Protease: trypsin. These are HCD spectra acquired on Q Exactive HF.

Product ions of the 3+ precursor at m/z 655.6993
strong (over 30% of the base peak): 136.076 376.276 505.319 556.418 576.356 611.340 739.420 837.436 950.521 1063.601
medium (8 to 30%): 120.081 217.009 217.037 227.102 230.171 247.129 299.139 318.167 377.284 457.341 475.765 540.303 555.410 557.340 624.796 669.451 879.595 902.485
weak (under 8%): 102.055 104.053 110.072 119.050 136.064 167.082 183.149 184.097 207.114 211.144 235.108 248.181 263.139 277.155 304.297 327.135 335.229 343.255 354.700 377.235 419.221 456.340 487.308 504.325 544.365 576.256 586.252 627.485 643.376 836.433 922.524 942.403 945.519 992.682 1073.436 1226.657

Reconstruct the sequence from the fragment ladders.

Precursor at m/z 655.6993 and 3+, hence neutral mass 1964.076 Da.

y ions read from the C-terminal end; the starting point is water plus a proton (19.018):
y1 376.276: +357.258 = K(+229.16)
y2 505.319: +129.043 = E
y3 576.356: +71.037 = A
y4 739.420: +163.064 = Y
y5 902.485: +163.065 = Y
Between the last y ion and the whole peptide (MH+): 1062.60 = an open gap

b ions, from the N-terminus, starting at a proton (1.007):
b1 377.235: +376.228 = F with the terminal +229.16
b2 540.303: +163.068 = Y
b3 611.340: +71.037 = A
b5 837.436: +226.096 = maybe E + P; order not shown
b6 950.521: +113.085 = L/I
b7 1063.601: +113.080 = L/I
b8 1226.657: +163.056 = Y

These steps get as far as [TMT6plex]-FYA[226.096]LLYYAEK[TMT6plex], leaving the gaps open. Each L may be isoleucine.

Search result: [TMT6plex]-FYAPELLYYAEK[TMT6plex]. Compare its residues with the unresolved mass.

226.096 = PE (calculated 226.095)
Whole peptide: calculated 1964.070 Da, measured 1964.076.

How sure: 99%
Fragment ions:
376.276: y1
505.319: y2
576.356: y3
739.420: y4
902.485: y5
377.235: b1
540.303: b2
611.340: b3
837.436: b5
950.521: b6
1063.601: b7
1226.657: b8
487.308: y2-H2O
922.524: a6
207.114: internal YA-CO
227.102: internal PE
235.108: internal YA
277.155: internal LY
299.139: internal YY-CO
327.135: internal YY
102.055: immonium E
120.081: immonium F
136.076: immonium Y
230.171: tag ion